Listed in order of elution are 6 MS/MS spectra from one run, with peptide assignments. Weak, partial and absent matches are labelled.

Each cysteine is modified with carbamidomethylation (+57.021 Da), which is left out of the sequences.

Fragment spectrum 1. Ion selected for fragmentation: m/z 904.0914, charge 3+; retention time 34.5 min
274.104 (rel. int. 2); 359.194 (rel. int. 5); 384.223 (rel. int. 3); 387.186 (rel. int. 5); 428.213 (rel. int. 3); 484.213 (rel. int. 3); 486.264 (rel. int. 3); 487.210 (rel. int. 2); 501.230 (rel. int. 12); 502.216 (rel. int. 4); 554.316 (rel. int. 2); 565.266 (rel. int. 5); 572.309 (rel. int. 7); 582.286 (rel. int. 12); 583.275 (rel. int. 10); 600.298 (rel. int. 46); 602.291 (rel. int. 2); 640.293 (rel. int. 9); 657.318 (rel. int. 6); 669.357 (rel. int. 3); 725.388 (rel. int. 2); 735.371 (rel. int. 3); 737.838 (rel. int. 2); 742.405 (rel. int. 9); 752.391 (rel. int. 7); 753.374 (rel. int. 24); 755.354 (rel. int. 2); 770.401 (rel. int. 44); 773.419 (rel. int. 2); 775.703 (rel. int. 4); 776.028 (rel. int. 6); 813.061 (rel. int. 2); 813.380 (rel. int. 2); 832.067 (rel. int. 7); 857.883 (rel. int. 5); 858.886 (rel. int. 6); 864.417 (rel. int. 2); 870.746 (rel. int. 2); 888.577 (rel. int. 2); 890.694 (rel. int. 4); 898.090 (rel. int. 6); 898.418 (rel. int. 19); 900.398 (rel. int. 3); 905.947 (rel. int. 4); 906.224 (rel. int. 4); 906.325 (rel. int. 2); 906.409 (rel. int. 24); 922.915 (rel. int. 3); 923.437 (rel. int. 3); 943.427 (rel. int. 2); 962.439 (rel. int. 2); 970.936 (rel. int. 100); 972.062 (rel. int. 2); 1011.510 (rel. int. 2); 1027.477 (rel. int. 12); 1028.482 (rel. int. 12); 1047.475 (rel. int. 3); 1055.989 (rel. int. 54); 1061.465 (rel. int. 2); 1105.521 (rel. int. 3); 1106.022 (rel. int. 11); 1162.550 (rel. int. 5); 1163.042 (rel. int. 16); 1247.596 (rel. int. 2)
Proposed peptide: TDGLNVGLPEGQMGNSEVGHMNLGAGR
Estimated confidence: fairly confident
Peak assignments:
274.104 (rel. int. 2) [b3]; 359.194 (rel. int. 5) [a4]; 384.223 (rel. int. 3) [internal GLNV]; 387.186 (rel. int. 5) [b4]; 428.213 (rel. int. 3) [y8++]; 484.213 (rel. int. 3) [?]; 486.264 (rel. int. 3) [?]; 487.210 (rel. int. 2) [?]; 501.230 (rel. int. 12) [b5]; 502.216 (rel. int. 4) [?]; 554.316 (rel. int. 2) [?]; 565.266 (rel. int. 5) [?]; 572.309 (rel. int. 7) [?]; 582.286 (rel. int. 12) [b6-H2O]; 583.275 (rel. int. 10) [b6-NH3]; 600.298 (rel. int. 46) [b6]; 602.291 (rel. int. 2) [?]; 640.293 (rel. int. 9) [b7-NH3]; 657.318 (rel. int. 6) [b7]; 669.357 (rel. int. 3) [?]; 725.388 (rel. int. 2) [?]; 735.371 (rel. int. 3) [?]; 737.838 (rel. int. 2) [?]; 742.405 (rel. int. 9) [a8]; 752.391 (rel. int. 7) [b8-H2O]; 753.374 (rel. int. 24) [b8-NH3]; 755.354 (rel. int. 2) [?]; 770.401 (rel. int. 44) [b8]; 773.419 (rel. int. 2) [?]; 775.703 (rel. int. 4) [?]; 776.028 (rel. int. 6) [?]; 813.061 (rel. int. 2) [y24+++]; 813.380 (rel. int. 2) [?]; 832.067 (rel. int. 7) [y25+++]; 857.883 (rel. int. 5) [y17++]; 858.886 (rel. int. 6) [?]; 864.417 (rel. int. 2) [?]; 870.746 (rel. int. 2) [?]; 888.577 (rel. int. 2) [?]; 890.694 (rel. int. 4) [?]; 898.090 (rel. int. 6) [parent-H2O+++]; 898.418 (rel. int. 19) [parent-NH3+++]; 900.398 (rel. int. 3) [?]; 905.947 (rel. int. 4) [?]; 906.224 (rel. int. 4) [?]; 906.325 (rel. int. 2) [?]; 906.409 (rel. int. 24) [?]; 922.915 (rel. int. 3) [?]; 923.437 (rel. int. 3) [?]; 943.427 (rel. int. 2) [?]; 962.439 (rel. int. 2) [?]; 970.936 (rel. int. 100) [y19++]; 972.062 (rel. int. 2) [?]; 1011.510 (rel. int. 2) [y10]; 1027.477 (rel. int. 12) [y20++]; 1028.482 (rel. int. 12) [?]; 1047.475 (rel. int. 3) [y21-NH3++]; 1055.989 (rel. int. 54) [y21++]; 1061.465 (rel. int. 2) [?]; 1105.521 (rel. int. 3) [y22++]; 1106.022 (rel. int. 11) [?]; 1162.550 (rel. int. 5) [y23++]; 1163.042 (rel. int. 16) [?]; 1247.596 (rel. int. 2) [y25++]

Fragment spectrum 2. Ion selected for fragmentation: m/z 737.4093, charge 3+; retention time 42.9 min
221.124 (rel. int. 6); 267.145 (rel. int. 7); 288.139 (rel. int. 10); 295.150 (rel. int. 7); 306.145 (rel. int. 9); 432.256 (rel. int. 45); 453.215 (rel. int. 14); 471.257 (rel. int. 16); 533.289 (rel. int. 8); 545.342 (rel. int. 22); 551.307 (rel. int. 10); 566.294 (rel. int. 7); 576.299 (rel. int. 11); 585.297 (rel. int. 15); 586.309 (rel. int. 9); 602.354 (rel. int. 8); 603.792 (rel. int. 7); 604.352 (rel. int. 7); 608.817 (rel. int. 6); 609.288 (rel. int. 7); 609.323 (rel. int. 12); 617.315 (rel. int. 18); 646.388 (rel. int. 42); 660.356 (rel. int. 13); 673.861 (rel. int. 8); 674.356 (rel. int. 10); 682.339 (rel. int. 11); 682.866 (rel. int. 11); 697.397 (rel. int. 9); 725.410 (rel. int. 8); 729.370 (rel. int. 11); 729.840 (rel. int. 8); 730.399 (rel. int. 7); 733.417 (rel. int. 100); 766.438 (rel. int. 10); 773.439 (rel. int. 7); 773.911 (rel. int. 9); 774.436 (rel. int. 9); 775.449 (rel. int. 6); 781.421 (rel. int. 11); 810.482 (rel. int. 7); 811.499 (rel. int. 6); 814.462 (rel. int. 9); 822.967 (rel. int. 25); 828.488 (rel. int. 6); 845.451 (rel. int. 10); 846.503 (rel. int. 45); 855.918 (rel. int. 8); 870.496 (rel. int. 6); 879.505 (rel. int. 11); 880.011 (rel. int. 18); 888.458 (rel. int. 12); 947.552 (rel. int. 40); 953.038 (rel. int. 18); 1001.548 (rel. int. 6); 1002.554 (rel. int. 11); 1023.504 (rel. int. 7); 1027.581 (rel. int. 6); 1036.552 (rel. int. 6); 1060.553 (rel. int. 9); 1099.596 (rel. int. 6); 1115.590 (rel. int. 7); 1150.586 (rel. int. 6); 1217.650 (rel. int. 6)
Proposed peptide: GTFFINDKLNITLSTLGSIR
Estimated confidence: confident
Peak assignments:
221.124 (rel. int. 6) [?]; 267.145 (rel. int. 7) [?]; 288.139 (rel. int. 10) [b3-H2O]; 295.150 (rel. int. 7) [?]; 306.145 (rel. int. 9) [b3]; 432.256 (rel. int. 45) [y4]; 453.215 (rel. int. 14) [b4]; 471.257 (rel. int. 16) [internal INDK]; 533.289 (rel. int. 8) [?]; 545.342 (rel. int. 22) [y5]; 551.307 (rel. int. 10) [?]; 566.294 (rel. int. 7) [b5]; 576.299 (rel. int. 11) [?]; 585.297 (rel. int. 15) [?]; 586.309 (rel. int. 9) [?]; 602.354 (rel. int. 8) [?]; 603.792 (rel. int. 7) [?]; 604.352 (rel. int. 7) [?]; 608.817 (rel. int. 6) [?]; 609.288 (rel. int. 7) [?]; 609.323 (rel. int. 12) [?]; 617.315 (rel. int. 18) [?]; 646.388 (rel. int. 42) [y6]; 660.356 (rel. int. 13) [?]; 673.861 (rel. int. 8) [b12-H2O++]; 674.356 (rel. int. 10) [b12-NH3++]; 682.339 (rel. int. 11) [?]; 682.866 (rel. int. 11) [b12++]; 697.397 (rel. int. 9) [?]; 725.410 (rel. int. 8) [?]; 729.370 (rel. int. 11) [?]; 729.840 (rel. int. 8) [?]; 730.399 (rel. int. 7) [b13-H2O++]; 733.417 (rel. int. 100) [y7]; 766.438 (rel. int. 10) [?]; 773.439 (rel. int. 7) [?]; 773.911 (rel. int. 9) [b14-H2O++]; 774.436 (rel. int. 9) [?]; 775.449 (rel. int. 6) [?]; 781.421 (rel. int. 11) [?]; 810.482 (rel. int. 7) [?]; 811.499 (rel. int. 6) [?]; 814.462 (rel. int. 9) [y15-NH3++]; 822.967 (rel. int. 25) [y15++]; 828.488 (rel. int. 6) [y8-H2O]; 845.451 (rel. int. 10) [?]; 846.503 (rel. int. 45) [y8]; 855.918 (rel. int. 8) [?]; 870.496 (rel. int. 6) [y16-H2O++]; 879.505 (rel. int. 11) [y16++]; 880.011 (rel. int. 18) [y16++ isotope]; 888.458 (rel. int. 12) [?]; 947.552 (rel. int. 40) [y9]; 953.038 (rel. int. 18) [y17++]; 1001.548 (rel. int. 6) [?]; 1002.554 (rel. int. 11) [?]; 1023.504 (rel. int. 7) [?]; 1027.581 (rel. int. 6) [?]; 1036.552 (rel. int. 6) [b9]; 1060.553 (rel. int. 9) [?]; 1099.596 (rel. int. 6) [?]; 1115.590 (rel. int. 7) [?]; 1150.586 (rel. int. 6) [b10]; 1217.650 (rel. int. 6) [?]

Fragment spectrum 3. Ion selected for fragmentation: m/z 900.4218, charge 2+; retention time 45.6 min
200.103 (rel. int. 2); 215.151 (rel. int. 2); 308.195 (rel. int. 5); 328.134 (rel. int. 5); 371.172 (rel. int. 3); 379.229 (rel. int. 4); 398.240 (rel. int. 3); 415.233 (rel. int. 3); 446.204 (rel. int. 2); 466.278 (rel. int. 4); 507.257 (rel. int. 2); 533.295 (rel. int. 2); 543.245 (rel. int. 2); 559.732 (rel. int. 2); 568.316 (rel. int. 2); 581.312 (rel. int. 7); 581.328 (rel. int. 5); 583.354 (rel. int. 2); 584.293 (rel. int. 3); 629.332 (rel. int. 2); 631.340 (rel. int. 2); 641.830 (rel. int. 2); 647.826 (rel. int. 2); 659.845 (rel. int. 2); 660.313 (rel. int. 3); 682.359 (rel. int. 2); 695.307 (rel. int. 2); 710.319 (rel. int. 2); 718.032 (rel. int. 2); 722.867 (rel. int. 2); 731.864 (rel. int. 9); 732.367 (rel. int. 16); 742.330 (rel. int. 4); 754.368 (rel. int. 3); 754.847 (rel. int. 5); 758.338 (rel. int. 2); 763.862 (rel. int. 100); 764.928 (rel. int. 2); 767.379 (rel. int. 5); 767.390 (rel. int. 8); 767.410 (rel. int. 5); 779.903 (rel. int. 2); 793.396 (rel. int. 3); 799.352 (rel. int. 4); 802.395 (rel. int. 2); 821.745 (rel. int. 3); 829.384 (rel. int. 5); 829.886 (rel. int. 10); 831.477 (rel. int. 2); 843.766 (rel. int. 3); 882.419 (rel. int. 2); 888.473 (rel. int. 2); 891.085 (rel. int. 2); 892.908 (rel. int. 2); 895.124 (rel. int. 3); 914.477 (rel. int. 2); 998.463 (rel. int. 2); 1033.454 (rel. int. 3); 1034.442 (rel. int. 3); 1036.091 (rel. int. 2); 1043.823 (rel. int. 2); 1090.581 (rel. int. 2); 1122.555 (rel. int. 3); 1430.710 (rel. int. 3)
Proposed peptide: AAMPPLWSFGFWM[Oxidation]SR
Estimated confidence: confident
Peak assignments:
200.103 (rel. int. 2) [?]; 215.151 (rel. int. 2) [?]; 308.195 (rel. int. 5) [internal PPL]; 328.134 (rel. int. 5) [?]; 371.172 (rel. int. 3) [b4]; 379.229 (rel. int. 4) [?]; 398.240 (rel. int. 3) [?]; 415.233 (rel. int. 3) [?]; 446.204 (rel. int. 2) [?]; 466.278 (rel. int. 4) [?]; 507.257 (rel. int. 2) [?]; 533.295 (rel. int. 2) [?]; 543.245 (rel. int. 2) [?]; 559.732 (rel. int. 2) [?]; 568.316 (rel. int. 2) [?]; 581.312 (rel. int. 7) [b6]; 581.328 (rel. int. 5) [?]; 583.354 (rel. int. 2) [?]; 584.293 (rel. int. 3) [?]; 629.332 (rel. int. 2) [?]; 631.340 (rel. int. 2) [?]; 641.830 (rel. int. 2) [?]; 647.826 (rel. int. 2) [?]; 659.845 (rel. int. 2) [?]; 660.313 (rel. int. 3) [?]; 682.359 (rel. int. 2) [?]; 695.307 (rel. int. 2) [?]; 710.319 (rel. int. 2) [?]; 718.032 (rel. int. 2) [?]; 722.867 (rel. int. 2) [?]; 731.864 (rel. int. 9) [y12-CH4SO++]; 732.367 (rel. int. 16) [?]; 742.330 (rel. int. 4) [y5]; 754.368 (rel. int. 3) [?]; 754.847 (rel. int. 5) [?]; 758.338 (rel. int. 2) [?]; 763.862 (rel. int. 100) [y12++]; 764.928 (rel. int. 2) [?]; 767.379 (rel. int. 5) [?]; 767.390 (rel. int. 8) [b7]; 767.410 (rel. int. 5) [?]; 779.903 (rel. int. 2) [?]; 793.396 (rel. int. 3) [?]; 799.352 (rel. int. 4) [y6]; 802.395 (rel. int. 2) [?]; 821.745 (rel. int. 3) [?]; 829.384 (rel. int. 5) [y13++]; 829.886 (rel. int. 10) [?]; 831.477 (rel. int. 2) [?]; 843.766 (rel. int. 3) [?]; 882.419 (rel. int. 2) [y7-CH4SO]; 888.473 (rel. int. 2) [?]; 891.085 (rel. int. 2) [?]; 892.908 (rel. int. 2) [?]; 895.124 (rel. int. 3) [?]; 914.477 (rel. int. 2) [?]; 998.463 (rel. int. 2) [?]; 1033.454 (rel. int. 3) [y8]; 1034.442 (rel. int. 3) [?]; 1036.091 (rel. int. 2) [?]; 1043.823 (rel. int. 2) [?]; 1090.581 (rel. int. 2) [?]; 1122.555 (rel. int. 3) [?]; 1430.710 (rel. int. 3) [?]

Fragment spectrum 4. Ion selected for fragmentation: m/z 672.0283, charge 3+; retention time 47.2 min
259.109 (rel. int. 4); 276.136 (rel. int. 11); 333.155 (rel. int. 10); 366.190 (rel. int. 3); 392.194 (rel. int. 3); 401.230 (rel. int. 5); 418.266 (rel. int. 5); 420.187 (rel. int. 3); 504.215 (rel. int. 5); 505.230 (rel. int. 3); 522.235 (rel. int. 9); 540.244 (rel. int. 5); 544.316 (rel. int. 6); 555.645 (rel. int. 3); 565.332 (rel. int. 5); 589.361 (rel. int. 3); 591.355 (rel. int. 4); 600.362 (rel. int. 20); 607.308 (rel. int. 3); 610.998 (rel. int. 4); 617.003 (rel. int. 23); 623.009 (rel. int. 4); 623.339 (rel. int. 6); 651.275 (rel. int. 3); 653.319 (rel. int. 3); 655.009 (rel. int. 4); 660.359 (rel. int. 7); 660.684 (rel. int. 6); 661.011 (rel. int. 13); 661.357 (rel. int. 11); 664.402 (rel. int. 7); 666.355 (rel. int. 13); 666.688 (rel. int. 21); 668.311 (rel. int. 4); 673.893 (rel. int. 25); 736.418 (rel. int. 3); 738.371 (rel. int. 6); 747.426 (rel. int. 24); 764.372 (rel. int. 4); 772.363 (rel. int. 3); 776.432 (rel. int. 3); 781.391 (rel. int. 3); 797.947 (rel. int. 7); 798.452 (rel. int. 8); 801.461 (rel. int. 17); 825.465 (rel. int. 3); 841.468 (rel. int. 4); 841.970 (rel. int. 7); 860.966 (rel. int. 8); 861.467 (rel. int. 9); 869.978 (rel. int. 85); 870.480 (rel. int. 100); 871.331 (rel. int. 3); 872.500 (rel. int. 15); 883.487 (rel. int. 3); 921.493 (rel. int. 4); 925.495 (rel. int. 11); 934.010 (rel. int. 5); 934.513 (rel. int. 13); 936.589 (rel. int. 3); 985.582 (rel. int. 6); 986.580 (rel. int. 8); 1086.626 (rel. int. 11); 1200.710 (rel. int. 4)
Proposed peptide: FQGSTFFLTLAHVFSLAK
Estimated confidence: confident
Peak assignments:
259.109 (rel. int. 4) [b2-NH3]; 276.136 (rel. int. 11) [b2]; 333.155 (rel. int. 10) [b3]; 366.190 (rel. int. 3) [?]; 392.194 (rel. int. 3) [a4]; 401.230 (rel. int. 5) [y7++]; 418.266 (rel. int. 5) [y4]; 420.187 (rel. int. 3) [b4]; 504.215 (rel. int. 5) [b5-NH3]; 505.230 (rel. int. 3) [?]; 522.235 (rel. int. 9) [?]; 540.244 (rel. int. 5) [?]; 544.316 (rel. int. 6) [?]; 555.645 (rel. int. 3) [?]; 565.332 (rel. int. 5) [y5]; 589.361 (rel. int. 3) [?]; 591.355 (rel. int. 4) [y11-H2O++]; 600.362 (rel. int. 20) [y11++]; 607.308 (rel. int. 3) [?]; 610.998 (rel. int. 4) [?]; 617.003 (rel. int. 23) [?]; 623.009 (rel. int. 4) [y17+++]; 623.339 (rel. int. 6) [y17+++ isotope]; 651.275 (rel. int. 3) [b6-NH3]; 653.319 (rel. int. 3) [?]; 655.009 (rel. int. 4) [?]; 660.359 (rel. int. 7) [?]; 660.684 (rel. int. 6) [?]; 661.011 (rel. int. 13) [?]; 661.357 (rel. int. 11) [?]; 664.402 (rel. int. 7) [y6]; 666.355 (rel. int. 13) [parent-NH3+++]; 666.688 (rel. int. 21) [parent-NH3+++ isotope]; 668.311 (rel. int. 4) [b6]; 673.893 (rel. int. 25) [y12++]; 736.418 (rel. int. 3) [?]; 738.371 (rel. int. 6) [?]; 747.426 (rel. int. 24) [y13++]; 764.372 (rel. int. 4) [?]; 772.363 (rel. int. 3) [?]; 776.432 (rel. int. 3) [?]; 781.391 (rel. int. 3) [?]; 797.947 (rel. int. 7) [y14++]; 798.452 (rel. int. 8) [y14++ isotope]; 801.461 (rel. int. 17) [y7]; 825.465 (rel. int. 3) [?]; 841.468 (rel. int. 4) [y15++]; 841.970 (rel. int. 7) [y15++ isotope]; 860.966 (rel. int. 8) [y16-H2O++]; 861.467 (rel. int. 9) [y16-NH3++]; 869.978 (rel. int. 85) [y16++]; 870.480 (rel. int. 100) [y16++ isotope]; 871.331 (rel. int. 3) [?]; 872.500 (rel. int. 15) [y8]; 883.487 (rel. int. 3) [?]; 921.493 (rel. int. 4) [?]; 925.495 (rel. int. 11) [b17-H2O++]; 934.010 (rel. int. 5) [y17++]; 934.513 (rel. int. 13) [?]; 936.589 (rel. int. 3) [?]; 985.582 (rel. int. 6) [y9]; 986.580 (rel. int. 8) [?]; 1086.626 (rel. int. 11) [y10]; 1200.710 (rel. int. 4) [?]

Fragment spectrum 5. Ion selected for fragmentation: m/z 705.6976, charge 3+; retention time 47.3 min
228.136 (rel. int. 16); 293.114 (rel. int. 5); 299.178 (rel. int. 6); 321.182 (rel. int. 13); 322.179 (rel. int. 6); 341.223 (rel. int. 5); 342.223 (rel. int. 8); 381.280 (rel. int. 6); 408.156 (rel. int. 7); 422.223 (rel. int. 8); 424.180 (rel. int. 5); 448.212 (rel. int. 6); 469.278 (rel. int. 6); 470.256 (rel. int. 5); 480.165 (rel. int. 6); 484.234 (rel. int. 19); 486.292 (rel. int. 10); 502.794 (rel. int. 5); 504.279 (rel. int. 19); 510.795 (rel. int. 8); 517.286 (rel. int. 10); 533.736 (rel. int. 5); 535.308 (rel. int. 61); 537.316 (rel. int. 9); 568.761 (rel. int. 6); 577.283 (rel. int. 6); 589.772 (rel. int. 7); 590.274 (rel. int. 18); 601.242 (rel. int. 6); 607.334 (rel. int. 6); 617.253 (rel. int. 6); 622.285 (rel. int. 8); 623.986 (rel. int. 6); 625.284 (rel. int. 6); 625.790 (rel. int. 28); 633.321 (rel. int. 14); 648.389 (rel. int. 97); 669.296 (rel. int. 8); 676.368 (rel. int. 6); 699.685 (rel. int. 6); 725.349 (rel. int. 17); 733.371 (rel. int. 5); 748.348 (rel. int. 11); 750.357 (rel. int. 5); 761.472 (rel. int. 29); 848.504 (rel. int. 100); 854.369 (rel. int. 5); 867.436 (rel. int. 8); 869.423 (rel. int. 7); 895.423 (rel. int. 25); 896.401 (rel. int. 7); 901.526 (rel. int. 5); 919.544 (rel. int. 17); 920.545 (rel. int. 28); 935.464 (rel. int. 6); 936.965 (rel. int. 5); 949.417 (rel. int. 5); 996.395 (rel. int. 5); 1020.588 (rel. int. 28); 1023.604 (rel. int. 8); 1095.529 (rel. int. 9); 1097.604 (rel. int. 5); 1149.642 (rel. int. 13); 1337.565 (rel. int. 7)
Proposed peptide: LNIYEDFAETASIILTSSK
Estimated confidence: confident
Peak assignments:
228.136 (rel. int. 16) [b2]; 293.114 (rel. int. 5) [internal YE]; 299.178 (rel. int. 6) [?]; 321.182 (rel. int. 13) [?]; 322.179 (rel. int. 6) [?]; 341.223 (rel. int. 5) [?]; 342.223 (rel. int. 8) [?]; 381.280 (rel. int. 6) [?]; 408.156 (rel. int. 7) [?]; 422.223 (rel. int. 8) [y4]; 424.180 (rel. int. 5) [?]; 448.212 (rel. int. 6) [?]; 469.278 (rel. int. 6) [?]; 470.256 (rel. int. 5) [?]; 480.165 (rel. int. 6) [?]; 484.234 (rel. int. 19) [?]; 486.292 (rel. int. 10) [?]; 502.794 (rel. int. 5) [?]; 504.279 (rel. int. 19) [b4]; 510.795 (rel. int. 8) [y10++]; 517.286 (rel. int. 10) [?]; 533.736 (rel. int. 5) [?]; 535.308 (rel. int. 61) [y5]; 537.316 (rel. int. 9) [?]; 568.761 (rel. int. 6) [?]; 577.283 (rel. int. 6) [?]; 589.772 (rel. int. 7) [?]; 590.274 (rel. int. 18) [?]; 601.242 (rel. int. 6) [?]; 607.334 (rel. int. 6) [?]; 617.253 (rel. int. 6) [?]; 622.285 (rel. int. 8) [?]; 623.986 (rel. int. 6) [?]; 625.284 (rel. int. 6) [?]; 625.790 (rel. int. 28) [?]; 633.321 (rel. int. 14) [b5]; 648.389 (rel. int. 97) [y6]; 669.296 (rel. int. 8) [?]; 676.368 (rel. int. 6) [?]; 699.685 (rel. int. 6) [parent-H2O+++]; 725.349 (rel. int. 17) [?]; 733.371 (rel. int. 5) [y14-NH3++]; 748.348 (rel. int. 11) [b6]; 750.357 (rel. int. 5) [?]; 761.472 (rel. int. 29) [y7]; 848.504 (rel. int. 100) [y8]; 854.369 (rel. int. 5) [?]; 867.436 (rel. int. 8) [?]; 869.423 (rel. int. 7) [?]; 895.423 (rel. int. 25) [b7]; 896.401 (rel. int. 7) [?]; 901.526 (rel. int. 5) [y9-H2O]; 919.544 (rel. int. 17) [y9]; 920.545 (rel. int. 28) [?]; 935.464 (rel. int. 6) [y17-H2O++]; 936.965 (rel. int. 5) [?]; 949.417 (rel. int. 5) [b8-NH3]; 996.395 (rel. int. 5) [?]; 1020.588 (rel. int. 28) [y10]; 1023.604 (rel. int. 8) [?]; 1095.529 (rel. int. 9) [?]; 1097.604 (rel. int. 5) [?]; 1149.642 (rel. int. 13) [y11]; 1337.565 (rel. int. 7) [?]

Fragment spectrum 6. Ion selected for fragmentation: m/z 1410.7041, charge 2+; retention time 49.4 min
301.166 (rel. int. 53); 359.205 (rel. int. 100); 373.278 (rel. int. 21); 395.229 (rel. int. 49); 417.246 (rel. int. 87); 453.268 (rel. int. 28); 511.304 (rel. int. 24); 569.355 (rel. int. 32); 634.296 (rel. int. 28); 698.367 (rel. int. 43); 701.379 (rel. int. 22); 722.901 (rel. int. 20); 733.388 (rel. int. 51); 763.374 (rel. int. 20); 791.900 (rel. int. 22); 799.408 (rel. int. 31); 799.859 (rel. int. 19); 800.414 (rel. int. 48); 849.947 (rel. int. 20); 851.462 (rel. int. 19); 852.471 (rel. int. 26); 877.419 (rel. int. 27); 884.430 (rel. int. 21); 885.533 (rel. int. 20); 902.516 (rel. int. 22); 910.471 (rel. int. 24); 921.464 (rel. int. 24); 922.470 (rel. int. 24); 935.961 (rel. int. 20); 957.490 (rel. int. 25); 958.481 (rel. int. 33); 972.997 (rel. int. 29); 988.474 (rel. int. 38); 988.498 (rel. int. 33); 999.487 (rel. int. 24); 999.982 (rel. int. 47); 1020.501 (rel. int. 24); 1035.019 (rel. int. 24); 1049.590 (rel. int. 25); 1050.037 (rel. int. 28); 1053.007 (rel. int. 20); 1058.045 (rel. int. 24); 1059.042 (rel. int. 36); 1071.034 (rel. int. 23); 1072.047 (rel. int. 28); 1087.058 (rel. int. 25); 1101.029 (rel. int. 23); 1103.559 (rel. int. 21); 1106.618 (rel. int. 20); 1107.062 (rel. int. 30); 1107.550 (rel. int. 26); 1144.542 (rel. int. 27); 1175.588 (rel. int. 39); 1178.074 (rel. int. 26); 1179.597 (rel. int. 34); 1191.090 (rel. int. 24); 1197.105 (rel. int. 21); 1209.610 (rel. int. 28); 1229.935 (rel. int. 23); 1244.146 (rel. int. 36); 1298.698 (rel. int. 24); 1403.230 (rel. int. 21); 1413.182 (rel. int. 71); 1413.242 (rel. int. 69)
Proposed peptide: AWGQALATAGSIGLGVSAGYNAAVGSEWR
Estimated confidence: tentative
Peak assignments:
301.166 (rel. int. 53) [?]; 359.205 (rel. int. 100) [?]; 373.278 (rel. int. 21) [?]; 395.229 (rel. int. 49) [?]; 417.246 (rel. int. 87) [?]; 453.268 (rel. int. 28) [?]; 511.304 (rel. int. 24) [?]; 569.355 (rel. int. 32) [?]; 634.296 (rel. int. 28) [y5]; 698.367 (rel. int. 43) [b7]; 701.379 (rel. int. 22) [?]; 722.901 (rel. int. 20) [?]; 733.388 (rel. int. 51) [?]; 763.374 (rel. int. 20) [?]; 791.900 (rel. int. 22) [?]; 799.408 (rel. int. 31) [b8]; 799.859 (rel. int. 19) [?]; 800.414 (rel. int. 48) [?]; 849.947 (rel. int. 20) [?]; 851.462 (rel. int. 19) [?]; 852.471 (rel. int. 26) [?]; 877.419 (rel. int. 27) [?]; 884.430 (rel. int. 21) [?]; 885.533 (rel. int. 20) [?]; 902.516 (rel. int. 22) [?]; 910.471 (rel. int. 24) [?]; 921.464 (rel. int. 24) [?]; 922.470 (rel. int. 24) [?]; 935.961 (rel. int. 20) [?]; 957.490 (rel. int. 25) [?]; 958.481 (rel. int. 33) [?]; 972.997 (rel. int. 29) [?]; 988.474 (rel. int. 38) [?]; 988.498 (rel. int. 33) [?]; 999.487 (rel. int. 24) [?]; 999.982 (rel. int. 47) [?]; 1020.501 (rel. int. 24) [?]; 1035.019 (rel. int. 24) [?]; 1049.590 (rel. int. 25) [?]; 1050.037 (rel. int. 28) [?]; 1053.007 (rel. int. 20) [y22-H2O++]; 1058.045 (rel. int. 24) [?]; 1059.042 (rel. int. 36) [?]; 1071.034 (rel. int. 23) [?]; 1072.047 (rel. int. 28) [?]; 1087.058 (rel. int. 25) [?]; 1101.029 (rel. int. 23) [?]; 1103.559 (rel. int. 21) [?]; 1106.618 (rel. int. 20) [?]; 1107.062 (rel. int. 30) [?]; 1107.550 (rel. int. 26) [?]; 1144.542 (rel. int. 27) [?]; 1175.588 (rel. int. 39) [?]; 1178.074 (rel. int. 26) [?]; 1179.597 (rel. int. 34) [?]; 1191.090 (rel. int. 24) [?]; 1197.105 (rel. int. 21) [?]; 1209.610 (rel. int. 28) [?]; 1229.935 (rel. int. 23) [?]; 1244.146 (rel. int. 36) [?]; 1298.698 (rel. int. 24) [?]; 1403.230 (rel. int. 21) [?]; 1413.182 (rel. int. 71) [?]; 1413.242 (rel. int. 69) [?]

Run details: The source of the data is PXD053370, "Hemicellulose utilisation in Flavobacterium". Species: Flavobacterium sp. F52. Recorded for this sample: strain: DSM2064 (UW101); material: whole cells; medium: minimal A medium with xyloglucan. Proteins were digested with trypsin. Tandem mass spectra were obtained on Orbitrap Fusion.